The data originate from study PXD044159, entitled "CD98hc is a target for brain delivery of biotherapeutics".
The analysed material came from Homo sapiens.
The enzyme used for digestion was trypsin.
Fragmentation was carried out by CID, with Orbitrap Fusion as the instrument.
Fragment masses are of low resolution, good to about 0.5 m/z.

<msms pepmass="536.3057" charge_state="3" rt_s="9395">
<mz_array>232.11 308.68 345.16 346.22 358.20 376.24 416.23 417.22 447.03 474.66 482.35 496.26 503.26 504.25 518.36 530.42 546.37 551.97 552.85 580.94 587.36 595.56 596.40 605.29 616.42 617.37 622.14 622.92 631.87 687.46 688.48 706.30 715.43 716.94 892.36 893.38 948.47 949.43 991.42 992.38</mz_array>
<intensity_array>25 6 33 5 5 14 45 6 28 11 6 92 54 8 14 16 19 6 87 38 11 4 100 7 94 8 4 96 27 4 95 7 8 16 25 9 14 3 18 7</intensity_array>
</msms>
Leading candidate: (tmt)-DFITGEVISALGR [very strong, 99%]
Modified residues: a TMT 6/10/11-plex tag on the N-terminus
Precursor error: +1.5 ppm
Intensity explained: 87%
Bond coverage: 8 of 12
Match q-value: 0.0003
Protein match: Actin-binding LIM protein 3 (ABLIM3, O94929)
Residues: 87-99
Neutral mass: 1605.895 Da
Order not shown by the fragments: D1-I3, G5-E6, A10-L11
Marked peaks: 232.11: y2, 308.68: y6(2+), 345.16: y3 or b1, 358.20: y7(2+), 416.23: y4, 417.22: y4+i, 447.03: b6(2+), 496.26: b7(2+), 503.26: y5, 504.25: y5+i, 530.42: precursor-H2O(3+), 552.85: b8(2+), 587.36: b9-H2O(2+) or b3-H2O, 596.40: b9(2+), 605.29: b3, 616.42: y6, 617.37: y6+i, 622.92: b10-H2O(2+) or y12-H2O(2+), 631.87: y12(2+) or b10(2+), 688.48: b11(2+), 706.30: b4, 715.43: y7, 716.94: b12(2+), 892.36: b6, 893.38: b6+i, 991.42: b7, 992.38: b7+i